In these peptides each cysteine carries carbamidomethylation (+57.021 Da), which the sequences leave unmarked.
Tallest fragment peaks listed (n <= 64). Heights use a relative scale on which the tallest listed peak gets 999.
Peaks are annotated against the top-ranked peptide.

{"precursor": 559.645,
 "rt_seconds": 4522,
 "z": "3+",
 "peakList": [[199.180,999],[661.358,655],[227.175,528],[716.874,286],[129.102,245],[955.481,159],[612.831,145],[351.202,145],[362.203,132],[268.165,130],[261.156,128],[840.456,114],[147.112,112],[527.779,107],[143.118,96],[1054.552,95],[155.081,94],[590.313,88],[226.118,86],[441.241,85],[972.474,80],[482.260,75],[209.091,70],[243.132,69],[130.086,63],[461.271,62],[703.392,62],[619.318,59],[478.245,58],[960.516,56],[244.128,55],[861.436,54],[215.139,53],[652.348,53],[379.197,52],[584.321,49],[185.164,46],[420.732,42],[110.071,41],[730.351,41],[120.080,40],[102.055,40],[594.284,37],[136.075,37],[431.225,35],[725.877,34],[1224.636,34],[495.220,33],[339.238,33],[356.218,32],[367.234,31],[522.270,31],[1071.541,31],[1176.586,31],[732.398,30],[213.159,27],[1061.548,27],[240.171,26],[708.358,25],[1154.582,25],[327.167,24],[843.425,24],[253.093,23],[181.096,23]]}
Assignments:
y1 +K 147.112
y2 +N 261.156
y3 +T 362.203
y4 +V 461.271
y5 +E 590.313
y6 +I 703.392
y7 +H 840.456
y7²⁺ 420.732
y8 +D 955.481
y8²⁺ 478.245
y9 +V 1054.552
y9²⁺ 527.779
y10²⁺ +L 584.321
y11²⁺ +G 612.831
y12²⁺ +P 661.358
y12³⁺ 441.241
y13²⁺ +E 725.877
b2 +LL 227.175
b3 +E 356.218
y1-H2O 129.102
y1-NH3 130.086
y2-NH3 244.128
y12-H2O²⁺ 652.348
y13-H2O²⁺ 716.874
a2 199.180
int PG 155.081
int LV-CO 185.164
int LV 213.159
int LE-CO 215.139
int LE 243.132
int DH 253.093
int PGL 268.165
int PGLV 367.234
int PGLVD 482.260
int DHIE 495.220
int PGLVDH 619.318
immonium E 102.055
immonium H 110.071
Candidates:
1. LLEPGLVDHIEVTNK [99%]
Chemical formula: C75H125N19O24 | Intensity explained: 81% | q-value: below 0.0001 | Residues whose order the peaks leave open: none

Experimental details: The sample was prepared from Marchantia polymorpha. Sample details: run type: fraction series; material: thallus with rhizoids; pooled conditions: Tak-1, Tak-2, Mpfer-1, Mpmri-1; extract: strong cation exchange fractionation; fraction: SCX fraction 8. Protease used: trypsin. MS/MS on Q Exactive Plus, fragmentation by HCD.